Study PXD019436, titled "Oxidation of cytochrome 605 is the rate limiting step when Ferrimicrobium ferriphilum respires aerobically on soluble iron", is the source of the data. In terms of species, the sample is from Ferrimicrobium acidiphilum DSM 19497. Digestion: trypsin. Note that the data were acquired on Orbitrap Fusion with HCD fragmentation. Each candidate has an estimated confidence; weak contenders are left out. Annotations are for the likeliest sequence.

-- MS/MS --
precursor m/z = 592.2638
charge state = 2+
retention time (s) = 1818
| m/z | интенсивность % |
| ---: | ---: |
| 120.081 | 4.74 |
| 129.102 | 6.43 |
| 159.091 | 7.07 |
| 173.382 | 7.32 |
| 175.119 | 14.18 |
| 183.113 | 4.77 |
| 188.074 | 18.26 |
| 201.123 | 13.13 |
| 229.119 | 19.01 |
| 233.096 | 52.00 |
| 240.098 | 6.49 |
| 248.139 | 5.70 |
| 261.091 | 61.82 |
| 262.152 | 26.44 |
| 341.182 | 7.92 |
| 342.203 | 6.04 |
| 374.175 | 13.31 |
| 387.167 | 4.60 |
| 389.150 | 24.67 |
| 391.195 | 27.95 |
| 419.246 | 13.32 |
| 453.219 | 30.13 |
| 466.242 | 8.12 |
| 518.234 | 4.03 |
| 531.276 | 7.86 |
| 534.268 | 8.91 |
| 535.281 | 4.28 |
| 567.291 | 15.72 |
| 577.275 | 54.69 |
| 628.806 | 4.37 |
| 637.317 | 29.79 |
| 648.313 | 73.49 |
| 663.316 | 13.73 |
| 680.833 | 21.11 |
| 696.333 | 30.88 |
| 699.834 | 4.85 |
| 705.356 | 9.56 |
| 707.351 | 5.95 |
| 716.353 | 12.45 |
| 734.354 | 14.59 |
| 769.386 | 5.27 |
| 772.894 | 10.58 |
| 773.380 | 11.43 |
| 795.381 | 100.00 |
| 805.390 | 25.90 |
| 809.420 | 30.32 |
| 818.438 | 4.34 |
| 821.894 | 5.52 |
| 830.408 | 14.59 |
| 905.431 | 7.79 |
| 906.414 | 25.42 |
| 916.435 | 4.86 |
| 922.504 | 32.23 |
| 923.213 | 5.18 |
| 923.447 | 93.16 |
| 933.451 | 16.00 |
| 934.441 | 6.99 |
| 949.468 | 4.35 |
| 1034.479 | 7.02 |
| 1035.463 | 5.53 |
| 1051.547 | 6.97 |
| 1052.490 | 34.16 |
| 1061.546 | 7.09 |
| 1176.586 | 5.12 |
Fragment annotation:
mz,ion
120.08,Imm-F
159.09,Imm-W
175.12,y1
233.10,a2
261.09,b2
262.15,y2
387.17,int. AWE
389.15,b3
391.20,y3
453.22,y7-18^2
518.23,y8-17^2
577.28,y4
648.31,y5
795.38,y6
905.43,y7-18
906.41,y7-17
923.45,y7
1034.48,y8-18
1035.46,y8-17
1052.49,y8
Likeliest peptide: MEQFAWESR [0.99]
Modifications: none | Precursor mass error: +0.2 ppm | Matched intensity: 56% | Cleavages seen: 8 of 8 | Source protein: 1,4-dihydroxy-2-naphthoyl-CoA synthase (menB1, A0A0D8FU93) | Species: Ferrimicrobium acidiphilum | Neutral mass: 1182.513 Da | Order not fixed by the main ion series: none